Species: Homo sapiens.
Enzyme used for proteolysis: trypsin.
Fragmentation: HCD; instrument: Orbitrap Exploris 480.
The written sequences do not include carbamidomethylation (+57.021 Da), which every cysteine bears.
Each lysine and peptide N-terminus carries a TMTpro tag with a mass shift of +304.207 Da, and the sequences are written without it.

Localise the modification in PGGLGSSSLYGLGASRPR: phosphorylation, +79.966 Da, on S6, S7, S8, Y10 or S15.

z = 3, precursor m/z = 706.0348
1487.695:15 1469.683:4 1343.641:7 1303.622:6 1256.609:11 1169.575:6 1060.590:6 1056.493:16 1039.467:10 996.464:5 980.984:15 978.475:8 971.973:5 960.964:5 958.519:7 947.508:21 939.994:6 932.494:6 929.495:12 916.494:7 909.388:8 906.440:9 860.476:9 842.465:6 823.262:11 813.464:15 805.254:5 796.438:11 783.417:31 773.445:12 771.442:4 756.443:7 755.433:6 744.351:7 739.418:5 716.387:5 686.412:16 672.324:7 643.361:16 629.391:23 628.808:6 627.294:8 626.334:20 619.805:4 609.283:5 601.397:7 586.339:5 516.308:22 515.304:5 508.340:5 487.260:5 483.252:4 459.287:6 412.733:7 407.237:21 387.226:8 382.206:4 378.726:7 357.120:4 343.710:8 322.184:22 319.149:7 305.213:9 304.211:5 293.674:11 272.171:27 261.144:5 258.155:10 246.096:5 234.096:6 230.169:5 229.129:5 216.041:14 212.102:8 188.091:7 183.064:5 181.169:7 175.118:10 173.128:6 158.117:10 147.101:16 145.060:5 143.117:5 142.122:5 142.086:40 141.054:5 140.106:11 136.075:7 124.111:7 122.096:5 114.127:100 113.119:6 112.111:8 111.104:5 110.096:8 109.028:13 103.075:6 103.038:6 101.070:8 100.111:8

The site that agrees with b8 at 947.508, y9 at 1056.493 and b9 at 1060.590 is Y10 and not S8. A fit to b8 at 947.508, y9 at 1056.493 and y11 at 1256.609 is obtained with Y10 and not with S7. The signal assigned to b6 at 773.445, b8 at 947.508 and y9 at 1056.493 is compatible with Y10 and not with S6. With the modification at Y10, the peptide reads PGGLGSSSLY[Phospho]GLGASRPR.

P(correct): 99%
Fragment assignments:
| m/z | ion |
|---|---|
| 272.171 | y2 |
| 629.391 | b4 |
| 516.308 | b3 |
| 322.184 | y6²⁺ |
| 407.237 | y8²⁺ |
| 947.508 | b8 |
| 626.334 | y6-NH3 |
| 1056.493 | y9 |
| 643.361 | y6 |
| 686.412 | b5 |
| 1487.695 | y14 |
| 813.464 | y8 |
| 216.041 | immonium Y(ph) |
| 773.445 | b6 |
| 929.495 | b8-H2O |
| 796.438 | y8-NH3 |
| 1256.609 | y11 |
| 293.674 | y5²⁺ |
| 175.118 | y1 |
| 258.155 | y4²⁺ |
| 1039.467 | y9-NH3 |
| 305.213 | whole tag |
| 860.476 | b7 |
| 1343.641 | y12 |
| 744.351 | y14²⁺ |
| 378.726 | y7²⁺ |
| 601.397 | a4 |
| 672.324 | y12²⁺ |
| 136.075 | immonium Y |
| 756.443 | y7 |
| 1060.590 | b9 |
| 459.287 | b2 |
| 755.433 | b6-H2O |
| 1169.575 | y10 |
| 1303.622 | b10 |
| 842.465 | b7-H2O |
| 628.808 | y11²⁺ |
| 145.060 | internal GS |
| 739.418 | y7-NH3 |
| 586.339 | y5 |
| 515.304 | y4 |
| 357.120 | internal LY[Phospho] |
| 1469.683 | y14-H2O |
| 619.805 | y11-H2O²⁺ |